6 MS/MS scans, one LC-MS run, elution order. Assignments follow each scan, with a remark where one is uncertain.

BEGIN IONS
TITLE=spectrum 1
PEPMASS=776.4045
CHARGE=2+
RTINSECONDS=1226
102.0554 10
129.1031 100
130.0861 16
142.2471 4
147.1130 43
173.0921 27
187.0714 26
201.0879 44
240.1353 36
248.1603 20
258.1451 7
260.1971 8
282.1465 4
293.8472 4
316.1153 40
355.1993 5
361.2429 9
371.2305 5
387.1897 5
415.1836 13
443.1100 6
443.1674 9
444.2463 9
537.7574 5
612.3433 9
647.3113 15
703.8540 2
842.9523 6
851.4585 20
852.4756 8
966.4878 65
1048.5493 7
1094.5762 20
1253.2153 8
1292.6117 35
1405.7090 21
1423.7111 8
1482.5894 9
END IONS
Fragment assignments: y1-H2O (129.1031), y9 (966.4878), b2 (201.0879), y1 (147.1130), internal EK-H2O (240.1353), b12 (1292.6117), a2 (173.0921), y10 (1094.5762), y1-NH3 (130.0861), immonium E (102.0554), y2 (260.1971), internal EK (258.1451), y3-NH3 (371.2305), internal EEK (387.1897), internal PSGI (355.1993)
Ranking:
1. AEEKKDSPSGIQIK and a sodium ion in place of a proton (+21.982 Da), position not fixed by the fragments (about even)

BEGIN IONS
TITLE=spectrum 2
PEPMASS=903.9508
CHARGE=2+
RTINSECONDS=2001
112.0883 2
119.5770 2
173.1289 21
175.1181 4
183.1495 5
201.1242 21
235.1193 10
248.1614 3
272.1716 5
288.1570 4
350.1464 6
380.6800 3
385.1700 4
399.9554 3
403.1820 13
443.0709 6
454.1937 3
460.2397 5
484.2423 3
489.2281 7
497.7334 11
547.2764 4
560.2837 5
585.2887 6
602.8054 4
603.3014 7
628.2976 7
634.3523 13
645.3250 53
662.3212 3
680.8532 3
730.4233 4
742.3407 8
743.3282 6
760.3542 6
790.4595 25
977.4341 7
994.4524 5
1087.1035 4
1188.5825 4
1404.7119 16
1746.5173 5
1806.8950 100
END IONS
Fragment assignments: precursor (1806.8950), y5 (645.3250), a2 (173.1289), b2 (201.1242), y12 (1404.7119), b4 (403.1820), y8²⁺ (497.7334), internal PH (235.1193), b6 (603.3014), y5-NH3 (628.2976), y8-NH3²⁺ (489.2281), y8-NH3 (977.4341), y6-NH3 (743.3282), internal PHN[Deamidated] (350.1464), b6-H2O (585.2887), y6 (760.3542), internal PIPHN[Deamidated] (560.2837), y8 (994.4524), y2 (272.1716), b3 (288.1570), y10²⁺ (602.8054), b4-H2O (385.1700), y1 (175.1181), b5-H2O (484.2423), immonium R-NH3 (112.0883)
Ranking:
1. SISDVTPIPHN[Deamidated]GC[Carbamidomethyl]RPR (almost certain)
Monoisotopic mass: 1805.8843 Da; Backbone bonds with an ion: 9 of 15; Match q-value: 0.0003

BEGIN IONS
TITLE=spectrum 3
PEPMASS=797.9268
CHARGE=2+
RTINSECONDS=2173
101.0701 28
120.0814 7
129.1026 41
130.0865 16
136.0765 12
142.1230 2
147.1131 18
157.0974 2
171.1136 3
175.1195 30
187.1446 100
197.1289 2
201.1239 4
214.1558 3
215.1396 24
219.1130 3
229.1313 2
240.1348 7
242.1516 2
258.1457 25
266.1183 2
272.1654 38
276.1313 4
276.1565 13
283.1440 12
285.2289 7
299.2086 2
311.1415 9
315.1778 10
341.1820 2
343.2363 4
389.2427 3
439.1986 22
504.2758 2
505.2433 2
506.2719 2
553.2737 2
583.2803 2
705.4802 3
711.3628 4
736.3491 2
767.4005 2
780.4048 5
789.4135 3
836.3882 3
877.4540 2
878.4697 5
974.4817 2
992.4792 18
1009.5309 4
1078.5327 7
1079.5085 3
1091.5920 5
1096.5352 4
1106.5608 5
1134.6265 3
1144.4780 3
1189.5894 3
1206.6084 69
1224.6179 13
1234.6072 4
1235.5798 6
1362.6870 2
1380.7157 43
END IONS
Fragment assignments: none made
Ranking: no peptide assigned

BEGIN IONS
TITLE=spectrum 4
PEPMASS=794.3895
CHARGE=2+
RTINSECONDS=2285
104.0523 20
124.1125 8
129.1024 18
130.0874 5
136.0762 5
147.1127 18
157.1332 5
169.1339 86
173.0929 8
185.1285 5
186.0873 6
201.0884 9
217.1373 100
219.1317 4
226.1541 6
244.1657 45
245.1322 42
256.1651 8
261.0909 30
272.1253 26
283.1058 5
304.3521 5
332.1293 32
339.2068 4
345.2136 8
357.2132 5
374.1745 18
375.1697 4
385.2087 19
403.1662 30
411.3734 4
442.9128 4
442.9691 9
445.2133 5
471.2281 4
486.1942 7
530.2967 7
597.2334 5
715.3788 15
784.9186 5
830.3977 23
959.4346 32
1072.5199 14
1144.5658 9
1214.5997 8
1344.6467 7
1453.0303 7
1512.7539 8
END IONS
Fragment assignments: a2 (217.1373), y2 (244.1657), b2 (245.1322), y9 (959.4346), internal MEA (332.1293), internal ME (261.0909), internal MEAA (403.1662), internal EAA (272.1253), y8 (830.3977), immonium M (104.0523), internal EAAI (385.2087), b3 (374.1745), y1-H2O (129.1024), y1 (147.1127), y7 (715.3788), y10 (1072.5199), internal EA (201.0884), internal AT (173.0929), internal AAI (256.1651), y3 (345.2136), y12 (1214.5997), y5 (530.2967), y2-H2O (226.1541), internal GQ (186.0873), y1-NH3 (130.0874), internal AI (185.1285), internal AI-CO (157.1332), b4 (445.2133), y9-H2O²⁺ (471.2281)
Ranking:
1. IMEAAIEN[Deamidated]GQNATPK (almost certain)
Monoisotopic mass: 1586.7610 Da; Backbone bonds with an ion: 11 of 14; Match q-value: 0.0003; Protein match: Outer membrane protein beta-barrel domain-containing protein (FUT82_05695, A0AAE6M798)

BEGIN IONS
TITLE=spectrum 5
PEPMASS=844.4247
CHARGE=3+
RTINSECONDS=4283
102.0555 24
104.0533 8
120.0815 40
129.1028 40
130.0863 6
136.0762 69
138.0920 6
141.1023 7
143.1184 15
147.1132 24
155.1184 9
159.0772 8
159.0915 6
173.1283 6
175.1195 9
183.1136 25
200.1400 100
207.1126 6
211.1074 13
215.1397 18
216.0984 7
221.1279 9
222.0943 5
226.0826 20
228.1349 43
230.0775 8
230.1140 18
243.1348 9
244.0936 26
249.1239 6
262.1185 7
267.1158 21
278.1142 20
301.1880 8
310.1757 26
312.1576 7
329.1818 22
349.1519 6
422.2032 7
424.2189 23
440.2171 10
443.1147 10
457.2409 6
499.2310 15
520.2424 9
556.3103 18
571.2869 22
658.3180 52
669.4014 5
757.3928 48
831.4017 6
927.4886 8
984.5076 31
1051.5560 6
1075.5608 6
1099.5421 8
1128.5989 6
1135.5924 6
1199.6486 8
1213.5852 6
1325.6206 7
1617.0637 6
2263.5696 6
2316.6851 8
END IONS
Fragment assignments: a2 (200.1400), immonium Y (136.0762), y5 (658.3180), y6 (757.3928), b2 (228.1349), immonium F (120.0815), y1-H2O (129.1028), y9 (984.5076), internal NE (244.0936), y2 (310.1757), immonium E (102.0555), y1 (147.1132), y3 (424.2189), b3 (329.1818), y4 (571.2869), internal NE-H2O (226.0826), internal YN (278.1142), internal LT (215.1397), b6 (556.3103), internal TGA (230.1140), b2-NH3 (211.1074), b5-NH3 (440.2171), internal EI (243.1348), internal LYNE (520.2424), internal TG (159.0772), a3 (301.1880), y8 (927.4886), internal NN[Deamidated] (230.0775), y10 (1099.5421), b3-NH3 (312.1576), internal NE-CO (216.0984), internal FN (262.1185), y12-NH3 (1325.6206), b5 (457.2409), y11 (1213.5852), y1-NH3 (130.0863), internal SFN (349.1519), b7 (669.4014)
Ranking:
1. NLTGAVLYNEIENN[Deamidated]GGIVSFNYK as its M+1 isotope (highly likely)
Monoisotopic mass: 2529.2387 Da; Backbone bonds with an ion: 15 of 22

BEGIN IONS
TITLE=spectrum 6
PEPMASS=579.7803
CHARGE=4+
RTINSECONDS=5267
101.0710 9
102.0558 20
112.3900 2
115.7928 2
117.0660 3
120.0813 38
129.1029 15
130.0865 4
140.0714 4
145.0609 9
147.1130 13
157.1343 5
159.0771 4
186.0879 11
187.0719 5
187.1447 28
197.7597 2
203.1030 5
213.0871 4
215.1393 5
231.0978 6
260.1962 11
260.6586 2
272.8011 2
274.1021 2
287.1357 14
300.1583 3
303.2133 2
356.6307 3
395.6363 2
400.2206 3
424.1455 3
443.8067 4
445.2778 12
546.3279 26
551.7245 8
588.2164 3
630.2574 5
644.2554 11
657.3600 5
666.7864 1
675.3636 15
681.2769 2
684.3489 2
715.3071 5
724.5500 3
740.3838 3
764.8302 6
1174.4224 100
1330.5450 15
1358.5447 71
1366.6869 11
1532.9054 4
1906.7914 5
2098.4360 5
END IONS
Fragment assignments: b11 (1174.4224), b13 (1358.5447), immonium F (120.0813), y5 (546.3279), immonium E (102.0558), y1-H2O (129.1029), a13 (1330.5450), y6 (675.3636), internal TGQ (287.1357), y1 (147.1130), y4 (445.2778), y13 (1366.6869), internal GQ (186.0879), y2 (260.1962), immonium Q (101.0710), b2 (145.0609), internal ET (231.0978), internal GE (187.0719), y6-H2O (657.3600), internal ET-CO (203.1030), y1-NH3 (130.0865), internal ET-H2O (213.0871), internal TG (159.0771), y14²⁺ (740.3838), internal TGQI (400.2206), a2 (117.0660), b3 (274.1021)
Ranking:
1. SGETEDAFIADLAVALETGQIK with a calcium ion in place of two protons (+37.947 Da) (unlocalised) (highly likely)

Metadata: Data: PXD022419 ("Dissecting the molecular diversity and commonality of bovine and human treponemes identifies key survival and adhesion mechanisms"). The sample: material: cell pellet. Digestion: trypsin. Mass spectrometer used: Q Exactive.